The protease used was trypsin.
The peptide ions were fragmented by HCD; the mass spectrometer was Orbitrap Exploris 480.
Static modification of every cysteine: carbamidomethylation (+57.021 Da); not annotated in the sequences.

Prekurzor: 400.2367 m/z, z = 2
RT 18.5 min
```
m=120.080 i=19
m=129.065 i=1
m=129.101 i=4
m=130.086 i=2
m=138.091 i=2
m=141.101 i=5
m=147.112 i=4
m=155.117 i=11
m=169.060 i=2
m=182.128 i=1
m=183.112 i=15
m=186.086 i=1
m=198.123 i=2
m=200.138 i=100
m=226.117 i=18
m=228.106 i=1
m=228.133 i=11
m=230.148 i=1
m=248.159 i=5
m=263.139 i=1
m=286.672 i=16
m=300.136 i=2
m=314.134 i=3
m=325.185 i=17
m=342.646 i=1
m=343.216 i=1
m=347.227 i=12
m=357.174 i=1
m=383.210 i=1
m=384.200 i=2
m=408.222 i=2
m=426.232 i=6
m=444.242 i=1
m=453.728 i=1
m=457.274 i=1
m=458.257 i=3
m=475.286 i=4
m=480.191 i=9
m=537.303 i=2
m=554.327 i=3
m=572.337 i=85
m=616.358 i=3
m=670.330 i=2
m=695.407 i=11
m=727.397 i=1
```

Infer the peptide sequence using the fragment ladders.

The neutral mass of the precursor (m/z 400.2367, 2+) is 798.459 Da.

y ladder as read from the C-terminus, with water plus a proton (19.018) as the base:
y1 147.112: +128.094 = K
y2 248.159: +101.047 = T
y3 347.227: +99.068 = V
y4 475.286: +128.059 = Q
y5 572.337: +97.051 = P
The whole peptide (MH+) lies 227.13 above the last y ion, matching maybe A + R, or L/I + N, or Q + V; order not shown

With a proton (1.007) as the starting point, the b ladder from the N-terminus reads:
b2 228.133: +227.126 = maybe A + R, or L/I + N, or Q + V; order not shown
b3 325.185: +97.052 = P

Result: (227.126 Da)PQVTK, incomplete where a mass is shown.

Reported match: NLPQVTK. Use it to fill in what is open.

NL accounts for the 227.126 gap (calc. 227.127).
Peptide mass: 798.460 Da (calculated).

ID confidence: 0.99
Identified fragments: y1-H2O (129.10); y1-NH3 (130.09); y1 (147.11); internal PQ-CO (198.12); a2 (200.14); internal PQ (226.12); b2 (228.13); y2-H2O (230.15); y2 (248.16); y5²⁺ (286.67); b3 (325.19); y6²⁺ (343.22); y3 (347.23); internal PQVT (426.23); y4-H2O (457.27); y4-NH3 (458.26); y4 (475.29); y5-H2O (554.33); y5 (572.34)